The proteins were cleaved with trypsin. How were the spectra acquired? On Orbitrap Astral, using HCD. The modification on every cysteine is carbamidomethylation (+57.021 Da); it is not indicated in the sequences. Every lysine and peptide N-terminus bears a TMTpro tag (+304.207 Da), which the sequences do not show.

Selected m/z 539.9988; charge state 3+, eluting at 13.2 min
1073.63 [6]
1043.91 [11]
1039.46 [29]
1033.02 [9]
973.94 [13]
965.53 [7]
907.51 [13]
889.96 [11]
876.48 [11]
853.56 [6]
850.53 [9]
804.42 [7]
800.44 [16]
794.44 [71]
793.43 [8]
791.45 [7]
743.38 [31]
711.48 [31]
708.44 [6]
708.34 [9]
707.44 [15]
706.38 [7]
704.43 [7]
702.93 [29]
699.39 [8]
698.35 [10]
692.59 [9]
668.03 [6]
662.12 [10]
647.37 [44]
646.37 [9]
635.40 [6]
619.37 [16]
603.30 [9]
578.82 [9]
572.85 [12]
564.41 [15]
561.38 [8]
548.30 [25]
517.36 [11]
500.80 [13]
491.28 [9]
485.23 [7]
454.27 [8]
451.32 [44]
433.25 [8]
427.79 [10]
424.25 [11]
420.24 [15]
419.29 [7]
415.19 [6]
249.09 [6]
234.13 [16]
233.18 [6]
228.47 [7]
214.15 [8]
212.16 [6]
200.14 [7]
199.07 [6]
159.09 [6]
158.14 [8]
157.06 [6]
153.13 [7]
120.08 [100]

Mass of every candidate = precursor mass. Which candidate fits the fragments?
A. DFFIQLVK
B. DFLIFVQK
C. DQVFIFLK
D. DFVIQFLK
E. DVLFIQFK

C
b and y ions with a match: 2 for A, 2 for B, 8 for C, 5 for D and 2 for E.

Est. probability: 99%
Annotation:
y_1 451.32
y_2 564.41
y_3 711.48
b_1 420.24
b_2 548.30
b_3 647.37
b_4 794.44
b_5 907.51
a_3 619.37
immonium F 120.08